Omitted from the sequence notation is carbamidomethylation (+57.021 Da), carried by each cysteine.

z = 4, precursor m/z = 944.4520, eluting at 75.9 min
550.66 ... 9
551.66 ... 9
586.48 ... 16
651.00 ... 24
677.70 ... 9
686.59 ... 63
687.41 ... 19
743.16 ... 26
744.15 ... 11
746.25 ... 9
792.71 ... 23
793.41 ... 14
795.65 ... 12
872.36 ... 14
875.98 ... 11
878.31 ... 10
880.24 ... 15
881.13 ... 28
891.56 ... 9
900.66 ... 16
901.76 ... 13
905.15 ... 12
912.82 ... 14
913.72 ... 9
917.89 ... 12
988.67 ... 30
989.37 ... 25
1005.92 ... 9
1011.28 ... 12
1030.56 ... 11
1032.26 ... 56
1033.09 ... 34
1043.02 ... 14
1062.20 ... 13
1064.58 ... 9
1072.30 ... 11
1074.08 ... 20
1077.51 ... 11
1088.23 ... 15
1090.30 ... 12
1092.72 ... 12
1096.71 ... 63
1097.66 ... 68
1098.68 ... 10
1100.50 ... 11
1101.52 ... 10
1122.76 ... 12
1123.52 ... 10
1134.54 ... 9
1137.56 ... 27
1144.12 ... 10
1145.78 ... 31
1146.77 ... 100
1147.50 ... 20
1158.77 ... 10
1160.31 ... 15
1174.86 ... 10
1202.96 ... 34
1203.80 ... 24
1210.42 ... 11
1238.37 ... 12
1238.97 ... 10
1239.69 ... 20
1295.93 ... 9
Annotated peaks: 988.67 [y18++]; 1032.26 [y19++ +S]; 1096.71 [y20++ +E]; 1145.78 [y21++ +V]; 1202.96 [y22++ +L]; 1238.37 [y23++ +A]; 1097.66 [y32+++]; 1100.50 [b13]; 686.59 [b16++ +AEA]; 900.66 [b20++]; 586.48 [b7 or b14++]
Assignment: TGPAASTLSDGAAAEALVESSEVAVIGFFKDM[+15.9949]ESDSAK
Conf.: 90%
Modifications: oxidation on M32
Molecular formula: C161H256N40O62S
Monoisotopic mass: 3773.7829 Da
Bonds covered: 8 of 37
Protein: Protein disulfide-isomerase (P4HB, P05307)
Species: Bos taurus
Neutral mass: 3773.779 Da
Residues whose order the peaks leave open: T1-S6, T7-A13, A14-E15, S21-K38

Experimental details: Source species: Bos taurus. Sample conditions: material: granulosa cells; setting: small antral follicles 3-6 mm; extract: SDS-PAGE 10 bands, in-gel trypsin digest. Peptides were produced with trypsin as the protease. The instrument used was LTQ Orbitrap Velos. MS2 resolution: low (0.5 m/z tolerance).